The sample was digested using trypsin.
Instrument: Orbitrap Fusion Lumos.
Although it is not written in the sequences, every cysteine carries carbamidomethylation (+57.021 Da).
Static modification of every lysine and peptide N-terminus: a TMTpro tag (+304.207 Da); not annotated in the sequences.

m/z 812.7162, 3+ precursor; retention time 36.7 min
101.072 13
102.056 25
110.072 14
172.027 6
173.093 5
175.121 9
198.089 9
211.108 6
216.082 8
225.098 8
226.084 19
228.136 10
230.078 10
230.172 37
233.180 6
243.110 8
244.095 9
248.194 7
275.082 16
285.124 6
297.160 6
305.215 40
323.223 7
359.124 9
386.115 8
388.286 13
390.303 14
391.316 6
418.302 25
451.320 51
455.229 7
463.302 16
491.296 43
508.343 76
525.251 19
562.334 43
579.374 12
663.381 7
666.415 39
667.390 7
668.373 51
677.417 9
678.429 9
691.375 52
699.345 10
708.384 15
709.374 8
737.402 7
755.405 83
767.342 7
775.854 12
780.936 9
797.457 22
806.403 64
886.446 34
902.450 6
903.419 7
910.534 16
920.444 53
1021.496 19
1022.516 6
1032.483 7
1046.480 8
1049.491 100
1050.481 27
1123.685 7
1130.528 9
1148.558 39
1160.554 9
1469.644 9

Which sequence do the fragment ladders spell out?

With m/z 812.7162 and charge 3+, the precursor has a neutral mass of 2435.127 Da.

y ladder (C-terminus first), start = water + proton (19.018):
y1 451.320: +432.302 = K(+304.21)
y2 508.343: +57.023 = G
y3 668.373: +160.030 = C(+57.02)
y4 755.405: +87.032 = S
y5 886.446: +131.041 = M
y6 1046.480: +160.034 = C(+57.02)
Last y ion to whole peptide (MH+): 1389.65 = unidentified residues

b series, reading in from the N-terminus, initial value a proton (1.007):
b1 491.296: +490.289 = W with the terminal +304.21
b2 562.334: +71.038 = A
b3 691.375: +129.041 = E
b4 806.403: +115.028 = D
b5 920.444: +114.041 = N
b6 1049.491: +129.047 = E
b7 1148.558: +99.067 = V

The complement of y 1046.480 lies 242.10 from b 1148.558: a gap consistent with N + Q

Together the steps give WAEDNEV{242.10}CMSCGK, with each open stretch written as its mass.

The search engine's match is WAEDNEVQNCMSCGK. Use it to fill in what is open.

Gap 242.10 -> QN (242.102)
Whole peptide: calculated 2435.116 Da, measured 2435.127.

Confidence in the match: 99%
Peak annotations: 101.07 -> imm(Q) | 102.06 -> imm(E) | 226.08 -> int(NE-H2O) | 228.14 -> int(VQ) | 230.08 -> int(DN) | 243.11 -> int(QN) | 244.10 -> int(NE) | 275.08 -> int(NC) | 305.22 -> intact tag | 451.32 -> y1 | 463.30 -> a1 | 491.30 -> b1 | 508.34 -> y2 | 562.33 -> b2 | 663.38 -> a3 | 668.37 -> y3 | 691.38 -> b3 | 737.40 -> y4-H2O | 755.41 -> y4 | 806.40 -> b4 | 886.45 -> y5 | 903.42 -> b5-NH3 | 920.44 -> b5 | 1021.50 -> a6 | 1046.48 -> y6 | 1049.49 -> b6 | 1148.56 -> b7